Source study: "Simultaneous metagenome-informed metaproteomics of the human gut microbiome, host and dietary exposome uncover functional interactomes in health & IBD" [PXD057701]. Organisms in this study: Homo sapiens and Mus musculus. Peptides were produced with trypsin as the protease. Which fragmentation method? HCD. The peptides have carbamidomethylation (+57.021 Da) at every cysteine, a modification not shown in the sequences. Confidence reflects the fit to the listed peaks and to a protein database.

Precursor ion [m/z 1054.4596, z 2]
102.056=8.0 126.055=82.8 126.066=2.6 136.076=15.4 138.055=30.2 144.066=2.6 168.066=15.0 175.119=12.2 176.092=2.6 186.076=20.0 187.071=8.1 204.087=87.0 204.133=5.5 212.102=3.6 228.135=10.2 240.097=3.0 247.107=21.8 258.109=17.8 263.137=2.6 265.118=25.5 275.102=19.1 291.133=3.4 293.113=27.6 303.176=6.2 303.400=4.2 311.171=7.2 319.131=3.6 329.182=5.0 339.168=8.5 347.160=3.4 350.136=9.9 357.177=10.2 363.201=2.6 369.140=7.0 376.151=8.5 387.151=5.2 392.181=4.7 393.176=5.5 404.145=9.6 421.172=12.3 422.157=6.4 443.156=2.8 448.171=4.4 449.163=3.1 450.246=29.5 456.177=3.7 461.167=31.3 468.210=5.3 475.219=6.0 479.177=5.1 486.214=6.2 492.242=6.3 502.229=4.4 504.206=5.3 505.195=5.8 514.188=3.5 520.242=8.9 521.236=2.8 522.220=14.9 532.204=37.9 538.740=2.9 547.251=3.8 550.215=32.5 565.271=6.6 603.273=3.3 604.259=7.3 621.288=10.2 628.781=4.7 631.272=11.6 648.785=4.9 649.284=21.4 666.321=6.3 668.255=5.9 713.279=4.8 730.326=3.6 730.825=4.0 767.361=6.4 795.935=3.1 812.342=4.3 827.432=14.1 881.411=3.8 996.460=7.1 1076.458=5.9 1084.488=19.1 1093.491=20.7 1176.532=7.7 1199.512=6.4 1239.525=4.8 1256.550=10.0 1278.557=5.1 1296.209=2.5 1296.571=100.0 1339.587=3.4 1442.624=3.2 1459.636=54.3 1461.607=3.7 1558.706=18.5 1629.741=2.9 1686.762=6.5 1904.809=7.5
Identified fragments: 175.119 = y1 +R, 303.176 = y2 +Q, 450.246 = y3 +F, 565.271 = y4 +D, 666.321 = y5 +T, 767.361 = y6 +T, 1084.488 = y7 +N[HexNAc], 1199.512 = y8 +D, 1296.571 = y9 +P, 648.785 = y9^2, 1459.636 = y10 +Y, 730.326 = y10^2, 1558.706 = y11 +V, 1629.741 = y12 +A, 1686.762 = y13 +G, 293.113 = b2 +EY, 422.157 = b3 +E, 479.177 = b4 +G, 550.215 = b5 +A, 649.284 = b6 +V, 812.342 = b7 +Y, 1278.557 = y9-18, 275.102 = b2-18, 404.145 = b3-18, 461.167 = b4-18, 532.204 = b5-18, 631.272 = b6-18, 102.056 = a1, 265.118 = a2, 522.220 = a5, 621.288 = a6, 187.071 = EG internal, 228.135 = GAV internal, 240.097 = EGA-18 internal, 258.109 = EGA internal, 350.136 = YEG internal, 357.177 = EGAV internal, 376.151 = YPD internal, 421.172 = YEGA internal, 475.219 = VYPD internal, 136.076 = immonium Y, 730.825 = y10^2 13C
Peptide candidates:
  EYEGAVYPDN[HexNAc]TTDFQR | 90%
Mods: an N-acetylhexosamine on N10
Molecular formula: C91H130N22O36
Theoretical neutral mass: 2106.9018 Da
Mass error: +1.3 ppm
Backbone bonds with an ion: 14 of 15
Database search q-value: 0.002
Protein match: Ceruloplasmin (Cp, Q61147)
Protein positions: 129-144
Neutral mass: 2106.905 Da
Residues whose order the peaks leave open: E1-Y2